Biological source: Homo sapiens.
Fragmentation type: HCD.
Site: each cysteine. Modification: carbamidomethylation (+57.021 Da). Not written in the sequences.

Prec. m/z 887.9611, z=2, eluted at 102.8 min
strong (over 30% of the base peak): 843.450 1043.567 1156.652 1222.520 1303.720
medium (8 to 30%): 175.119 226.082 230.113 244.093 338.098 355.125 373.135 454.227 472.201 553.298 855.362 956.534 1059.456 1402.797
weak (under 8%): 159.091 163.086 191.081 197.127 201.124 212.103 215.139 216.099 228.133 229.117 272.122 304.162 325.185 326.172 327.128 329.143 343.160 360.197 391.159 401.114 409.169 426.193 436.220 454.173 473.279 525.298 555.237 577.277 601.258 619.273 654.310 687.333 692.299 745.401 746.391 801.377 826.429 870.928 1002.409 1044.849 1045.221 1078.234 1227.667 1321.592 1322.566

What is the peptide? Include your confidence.
ENEVFLSLPCILNAR
Certainty: 99%

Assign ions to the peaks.
175.119 y1 | 201.124 int. LS | 216.099 a2 | 226.082 b2-H2O | 228.133 int. LN | 229.117 int. EV | 244.093 b2 | 343.160 int. NEV | 355.125 b3-H2O | 360.197 y3 | 373.135 b3 | 472.201 b4 | 473.279 y4 | 601.258 b5-H2O | 619.273 b5 | 746.391 y6 | 801.377 b7-H2O | 826.429 y7-NH3 | 843.450 y7 | 956.534 y8 | 1043.567 y9 | 1156.652 y10 | 1303.720 y11 | 1402.797 y12

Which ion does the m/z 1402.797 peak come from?
At m/z 1402.797 the ion is y12, which denotes the last 12 residues (VFLSLPCILNAR), charge 1+.

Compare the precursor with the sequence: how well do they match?
The theoretical m/z is 887.9615, which gives an error of -0.4 ppm.